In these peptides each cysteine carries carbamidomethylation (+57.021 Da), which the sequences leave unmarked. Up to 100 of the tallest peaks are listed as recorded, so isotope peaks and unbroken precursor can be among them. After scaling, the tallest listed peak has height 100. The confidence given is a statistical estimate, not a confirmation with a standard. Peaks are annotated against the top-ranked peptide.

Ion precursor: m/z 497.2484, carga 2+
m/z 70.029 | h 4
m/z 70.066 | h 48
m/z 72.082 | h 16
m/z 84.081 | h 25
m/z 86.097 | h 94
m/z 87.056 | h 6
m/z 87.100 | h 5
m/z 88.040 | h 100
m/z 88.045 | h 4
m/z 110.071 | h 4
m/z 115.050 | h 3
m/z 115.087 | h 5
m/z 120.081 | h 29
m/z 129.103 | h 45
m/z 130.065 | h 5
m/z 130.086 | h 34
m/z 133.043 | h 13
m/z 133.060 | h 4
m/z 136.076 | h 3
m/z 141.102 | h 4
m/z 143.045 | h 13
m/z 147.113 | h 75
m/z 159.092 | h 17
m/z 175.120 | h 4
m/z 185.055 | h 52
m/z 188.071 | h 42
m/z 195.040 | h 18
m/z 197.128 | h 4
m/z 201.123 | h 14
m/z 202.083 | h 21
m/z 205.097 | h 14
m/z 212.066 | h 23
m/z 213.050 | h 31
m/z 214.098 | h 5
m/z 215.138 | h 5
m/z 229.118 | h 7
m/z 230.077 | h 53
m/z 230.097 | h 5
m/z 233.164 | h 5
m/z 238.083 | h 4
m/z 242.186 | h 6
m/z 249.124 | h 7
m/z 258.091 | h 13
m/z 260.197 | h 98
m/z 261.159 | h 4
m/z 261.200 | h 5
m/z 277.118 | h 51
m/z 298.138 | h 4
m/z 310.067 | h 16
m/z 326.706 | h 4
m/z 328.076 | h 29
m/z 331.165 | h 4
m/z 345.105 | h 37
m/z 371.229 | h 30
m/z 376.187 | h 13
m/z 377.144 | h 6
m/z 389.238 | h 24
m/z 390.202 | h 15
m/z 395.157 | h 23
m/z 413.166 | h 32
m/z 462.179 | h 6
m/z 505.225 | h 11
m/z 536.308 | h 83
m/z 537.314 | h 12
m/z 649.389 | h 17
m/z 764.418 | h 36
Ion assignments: 88.040 (a1); 260.197 (y2); 86.097 (imm L/I); 536.308 (y4); 147.113 (y1); 230.077 (b2); 277.118 (int(FE)); 129.103 (y1-H2O); 345.105 (b3); 764.418 (y6); 130.086 (y1-NH3); 213.050 (b2-NH3); 371.229 (y3-H2O); 120.081 (imm F); 328.076 (b3-NH3); 84.081 (imm K-NH3); 389.238 (y3); 212.066 (b2-H2O); 202.083 (a2); 649.389 (y5); 390.202 (int(LFE)); 201.123 (int(DL-CO)); 376.187 (int(DLF)); 537.314 (y4 13C); 505.225 (int(DLFE)); 229.118 (int(DL)); 249.124 (int(FE-CO)); 87.056 (imm N); 242.186 (y2-H2O); 87.100 (imm L/I 13C); 261.200 (y2 13C); 233.164 (int(LF-CO)); 261.159 (int(LF))
Rank 1: DNDLFELK
Estimated confidence: 99%
Also possible: none
Calculated monoisotopic mass: 992.4815 Da
Taxon: Caulobacter vibrioides
Order taken from the database: D1-N2

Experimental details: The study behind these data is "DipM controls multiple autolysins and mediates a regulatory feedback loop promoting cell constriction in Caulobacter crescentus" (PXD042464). Taxon: Caulobacter vibrioides. Experimental condition: strain: NA1000 derivative; material: cells; extract: anti-FLAG co-immunoprecipitation after formaldehyde crosslinking. Protease: trypsin. The peptide ions were fragmented by HCD; the mass spectrometer was Q Exactive Plus.